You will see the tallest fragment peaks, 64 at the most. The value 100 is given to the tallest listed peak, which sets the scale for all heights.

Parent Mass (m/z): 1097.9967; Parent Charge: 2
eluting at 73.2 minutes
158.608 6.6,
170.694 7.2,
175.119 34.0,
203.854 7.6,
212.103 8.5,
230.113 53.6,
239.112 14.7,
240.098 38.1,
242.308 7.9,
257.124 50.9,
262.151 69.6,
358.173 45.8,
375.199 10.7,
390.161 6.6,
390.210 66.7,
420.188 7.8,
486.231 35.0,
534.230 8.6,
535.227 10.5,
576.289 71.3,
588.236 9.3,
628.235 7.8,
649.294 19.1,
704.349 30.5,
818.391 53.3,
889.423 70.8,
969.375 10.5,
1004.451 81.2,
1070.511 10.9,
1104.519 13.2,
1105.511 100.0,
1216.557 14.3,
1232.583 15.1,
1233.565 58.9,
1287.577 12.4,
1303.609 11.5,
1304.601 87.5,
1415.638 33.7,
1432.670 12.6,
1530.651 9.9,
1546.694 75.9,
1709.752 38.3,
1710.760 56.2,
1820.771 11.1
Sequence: TQQQYNQAQTN[Deamidated]ANQWQSR
Confidence: 0.98
PTMs: deamidation on N11
Monoisotopic mass: 2193.9788 Da
Mass error: +0.0 ppm
Order not fixed by the main ion series: T1-Q2, N6-Q7
What each peak is: 175.119 = y1, 212.103 = b2-H2O, 230.113 = b2, 257.124 = int. QQ, 262.151 = y2, 358.173 = b3, 390.210 = y3, 420.188 = int. QQY, 486.231 = b4, 534.230 = int. QQYN, 576.289 = y4, 649.294 = b5, 704.349 = y5, 818.391 = y6, 889.423 = y7, 1004.451 = y8, 1105.511 = y9, 1233.565 = y10, 1287.577 = y11-NH3, 1304.601 = y11, 1415.638 = y12-NH3, 1546.694 = y13, 1709.752 = y14, 1710.760 = y14 isotope

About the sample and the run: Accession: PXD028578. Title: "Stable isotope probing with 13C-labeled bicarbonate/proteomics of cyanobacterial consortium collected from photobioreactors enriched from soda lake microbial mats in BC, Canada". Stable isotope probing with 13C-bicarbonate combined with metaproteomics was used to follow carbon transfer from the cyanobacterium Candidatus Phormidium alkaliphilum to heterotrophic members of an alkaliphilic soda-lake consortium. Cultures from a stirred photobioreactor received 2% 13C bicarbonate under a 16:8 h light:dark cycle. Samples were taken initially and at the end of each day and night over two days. Sample details: organism: cyanobacterial consortium (Candidatus Phormidium alkaliphilum with heterotrophic bacteria); material: cell pellet; treatment: 13C-bicarbonate (2% 13C); setting: stirred photobioreactor, 16:8 h light:dark. The protein sample was treated with trypsin for digestion. For these measurements the instrument was Q Exactive and fragmentation was done by HCD.